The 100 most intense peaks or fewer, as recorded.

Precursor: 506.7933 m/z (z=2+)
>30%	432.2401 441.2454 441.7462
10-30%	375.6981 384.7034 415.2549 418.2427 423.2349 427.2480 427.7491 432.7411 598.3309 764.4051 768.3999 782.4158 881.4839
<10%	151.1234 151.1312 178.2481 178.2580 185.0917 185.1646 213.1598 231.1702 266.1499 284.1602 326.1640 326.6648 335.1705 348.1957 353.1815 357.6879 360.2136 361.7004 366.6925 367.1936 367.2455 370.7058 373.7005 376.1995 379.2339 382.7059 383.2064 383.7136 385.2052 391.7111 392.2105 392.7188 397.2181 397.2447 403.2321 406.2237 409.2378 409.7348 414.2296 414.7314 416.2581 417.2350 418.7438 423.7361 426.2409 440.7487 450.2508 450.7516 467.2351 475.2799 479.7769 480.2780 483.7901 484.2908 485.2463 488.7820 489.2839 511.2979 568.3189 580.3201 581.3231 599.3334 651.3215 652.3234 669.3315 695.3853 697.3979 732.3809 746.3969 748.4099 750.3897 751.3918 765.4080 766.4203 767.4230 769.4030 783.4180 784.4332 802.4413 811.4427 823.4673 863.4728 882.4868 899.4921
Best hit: LPRGSSPSVL
Assignment confidence: very high, 99%
Could also be: none
Monoisotopic mass: 1011.5713 Da; Precursor error: +0.7 ppm; Matched intensity: 65%; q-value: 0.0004; Organism: Homo sapiens
Ions assigned: 185.0917 is internal-SP; 213.1598 is y2-H2O; 231.1702 is y2; 266.1499 is internal-PSV-H2O; 284.1602 is internal-PSV; 348.1957 is b7++; 367.2455 is b3; 382.7059 is b8-H2O++; 383.2064 is b8-H2O++ 13C; 391.7111 is b8++; 392.2105 is b8++ 13C; 397.2447 is y4-H2O; 415.2549 is y4; 416.2581 is y4 13C; 432.2401 is b9-H2O++; 432.7411 is b9-H2O++ 13C; 441.2454 is b9++; 441.7462 is b9++ 13C; 450.2508 is y9++; 450.7516 is y9++ 13C; 485.2463 is internal-PRGSS; 511.2979 is b5; 580.3201 is b6-H2O; 581.3231 is b6-H2O 13C; 598.3309 is b6; 599.3334 is b6 13C; 695.3853 is b7; 764.4051 is b8-H2O; 765.4080 is b8-H2O 13C; 782.4158 is b8; 783.4180 is b8 13C; 784.4332 is y8-H2O; 802.4413 is y8; 863.4728 is b9-H2O; 881.4839 is b9; 882.4868 is b9 13C; 899.4921 is y9

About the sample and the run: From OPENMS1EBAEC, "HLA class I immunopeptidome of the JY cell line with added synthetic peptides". Sample: Homo sapiens. Sample conditions: strain: JY cell line. These peptides were analyzed without prior protease digestion. Precursor fragmentation: CID.